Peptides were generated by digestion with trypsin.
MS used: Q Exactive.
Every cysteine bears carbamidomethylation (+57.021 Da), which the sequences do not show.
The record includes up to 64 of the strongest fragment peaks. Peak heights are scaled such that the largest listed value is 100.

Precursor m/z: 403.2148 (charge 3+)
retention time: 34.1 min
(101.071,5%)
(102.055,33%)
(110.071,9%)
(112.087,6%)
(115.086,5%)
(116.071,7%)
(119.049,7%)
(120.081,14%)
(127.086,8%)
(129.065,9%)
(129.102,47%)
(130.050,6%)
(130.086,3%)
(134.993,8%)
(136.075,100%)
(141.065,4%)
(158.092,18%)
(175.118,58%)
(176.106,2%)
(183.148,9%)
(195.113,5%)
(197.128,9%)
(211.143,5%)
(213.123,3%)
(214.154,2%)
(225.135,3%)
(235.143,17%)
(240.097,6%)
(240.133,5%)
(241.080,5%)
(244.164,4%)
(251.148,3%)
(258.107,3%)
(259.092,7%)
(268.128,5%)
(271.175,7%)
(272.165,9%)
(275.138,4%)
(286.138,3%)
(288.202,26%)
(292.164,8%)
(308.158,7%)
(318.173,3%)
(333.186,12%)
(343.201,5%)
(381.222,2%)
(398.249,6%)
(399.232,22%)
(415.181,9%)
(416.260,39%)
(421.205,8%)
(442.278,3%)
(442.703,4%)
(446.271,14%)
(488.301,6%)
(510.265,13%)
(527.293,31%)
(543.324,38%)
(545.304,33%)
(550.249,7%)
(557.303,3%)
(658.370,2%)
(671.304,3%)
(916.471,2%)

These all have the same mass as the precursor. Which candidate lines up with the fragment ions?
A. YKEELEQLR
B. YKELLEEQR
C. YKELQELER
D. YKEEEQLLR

A - YKEELEQLR. The matched b and y ions number 8 for A, 4 for B, 4 for C and 6 for D.

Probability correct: 98%
Marked peaks: immonium Q 101.071; immonium E 102.055; immonium R-NH3 112.087; immonium Y 136.075; y(1)-NH3 158.092; y(1) 175.118; internal EQ-H2O 240.097; internal EE-H2O 241.080; internal EQ 258.107; internal EE 259.092; y(2)-NH3 271.175; b(2)-NH3 275.138; y(2) 288.202; b(2) 292.164; y(3)-H2O 398.249; y(3)-NH3 399.232; y(3) 416.260; b(3) 421.205; y(4)-H2O 527.293; y(4) 545.304; b(4) 550.249; y(7) 916.471